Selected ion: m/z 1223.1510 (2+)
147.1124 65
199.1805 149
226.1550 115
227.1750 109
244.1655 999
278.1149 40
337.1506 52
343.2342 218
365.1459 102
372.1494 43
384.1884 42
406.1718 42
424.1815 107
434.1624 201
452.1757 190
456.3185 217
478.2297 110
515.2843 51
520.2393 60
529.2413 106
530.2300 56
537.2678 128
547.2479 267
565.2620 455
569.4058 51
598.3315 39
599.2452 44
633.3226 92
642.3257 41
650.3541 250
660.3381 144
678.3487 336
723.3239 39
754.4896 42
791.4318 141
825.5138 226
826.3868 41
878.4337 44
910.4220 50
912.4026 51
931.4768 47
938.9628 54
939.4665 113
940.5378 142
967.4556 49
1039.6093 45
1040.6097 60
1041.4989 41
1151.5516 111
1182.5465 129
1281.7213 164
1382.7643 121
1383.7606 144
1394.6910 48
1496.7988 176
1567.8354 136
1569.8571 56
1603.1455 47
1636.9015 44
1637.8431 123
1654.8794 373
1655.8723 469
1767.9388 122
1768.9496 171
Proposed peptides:
* IISSGGYISANTGNAVDANAILVPK (0.99)
Modified residues: none
Calculated mass: 2444.2911 Da
Precursor error: -1.5 ppm
Matched intensity: 65%
Backbone bonds with an ion: 17 of 24
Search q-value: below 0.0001
Source protein: Succinate dehydrogenase/fumarate reductase iron-sulfur subunit (B9G79_00035, A0A1Z3N3N0)
Protein positions: 128-152
Fragment assignments: 147.1124 y1, 244.1655 y2, 343.2342 y3, 456.3185 y4, 569.4058 y5, 754.4896 y7, 825.5138 y8, 940.5378 y9, 1039.6093 y10, 1281.7213 y13, 1382.7643 y14, 1496.7988 y15, 1567.8354 y16, 1654.8794 y17, 1767.9388 y18, 227.1750 b2, 515.2843 b6, 678.3487 b7, 791.4318 b8, 226.1550 y2-H2O, 1637.8431 y17-NH3, 660.3381 b7-H2O, 931.4768 b10-H2O, 199.1805 a2, 650.3541 a7, 278.1149 int(GGY), 365.1459 int(SGGY), 372.1494 int(DANA), 1383.7606 y14 M+1, 1655.8723 y17 M+1, 1768.9496 y18 M+1

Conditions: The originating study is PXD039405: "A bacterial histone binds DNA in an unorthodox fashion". Experimental condition: organism: Bdellovibrio bacteriovorus; material: cells; extract: whole cell extract; method: Q Exactive, HCD, 120 min gradient. The digest was prepared with trypsin. The fragmentation method was HCD.